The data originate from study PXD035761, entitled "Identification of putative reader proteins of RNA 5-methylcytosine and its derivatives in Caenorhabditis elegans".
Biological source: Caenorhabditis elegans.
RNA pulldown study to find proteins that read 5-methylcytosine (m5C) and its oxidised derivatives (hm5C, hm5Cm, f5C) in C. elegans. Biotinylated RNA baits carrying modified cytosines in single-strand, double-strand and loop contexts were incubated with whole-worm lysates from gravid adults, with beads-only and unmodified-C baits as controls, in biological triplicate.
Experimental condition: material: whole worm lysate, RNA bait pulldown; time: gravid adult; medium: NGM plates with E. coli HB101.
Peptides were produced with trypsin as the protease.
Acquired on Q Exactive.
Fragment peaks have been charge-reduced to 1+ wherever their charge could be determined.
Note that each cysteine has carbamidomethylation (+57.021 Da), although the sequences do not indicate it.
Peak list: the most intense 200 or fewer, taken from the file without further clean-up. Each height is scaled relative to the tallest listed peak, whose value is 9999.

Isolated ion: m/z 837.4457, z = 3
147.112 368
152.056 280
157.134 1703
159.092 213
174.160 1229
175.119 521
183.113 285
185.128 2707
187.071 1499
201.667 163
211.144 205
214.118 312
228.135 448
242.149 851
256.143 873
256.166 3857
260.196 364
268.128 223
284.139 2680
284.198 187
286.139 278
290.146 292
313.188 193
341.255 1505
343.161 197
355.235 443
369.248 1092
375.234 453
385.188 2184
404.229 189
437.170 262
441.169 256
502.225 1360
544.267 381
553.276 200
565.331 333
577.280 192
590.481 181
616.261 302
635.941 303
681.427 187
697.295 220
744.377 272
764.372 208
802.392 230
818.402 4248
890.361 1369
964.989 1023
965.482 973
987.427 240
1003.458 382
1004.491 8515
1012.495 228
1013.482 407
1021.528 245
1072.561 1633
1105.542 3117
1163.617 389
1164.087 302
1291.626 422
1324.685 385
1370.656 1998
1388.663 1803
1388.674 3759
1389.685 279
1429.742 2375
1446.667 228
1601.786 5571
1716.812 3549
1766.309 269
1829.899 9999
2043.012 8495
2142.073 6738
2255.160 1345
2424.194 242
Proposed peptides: {"LAAIVNVIDGN(+0.98)RVQIDGPSSDVTR": "medium", "LAAIVNVIDGNRVQ(+0.98)IDGPSSDVTR": "very low"}
Protein: Large ribosomal subunit protein eL14 (rpl-14, Q9XVE9); Protein's organism: Caenorhabditis elegans
Assigned peaks (top candidate):
ion	m/z
a2	157.134
y1	175.119
b2	185.128
VN internal	214.118
VQ internal	228.135
QI internal	242.149
b3	256.166
AIV internal	284.198
IDG internal	286.139
VNV internal	313.188
a4	341.255
AAIV internal	355.235
b4	369.248
y3	375.234
b6-17	565.331
b7	681.427
y14-17^2	764.372
y8	818.402
y18^2	964.989
y18^2 13C	965.482
y19-17^2	1013.482
y22^2	1163.617
y13	1429.742
y15	1601.786
y16	1716.812
y17	1829.899
y19	2043.012
y20	2142.073
y21	2255.160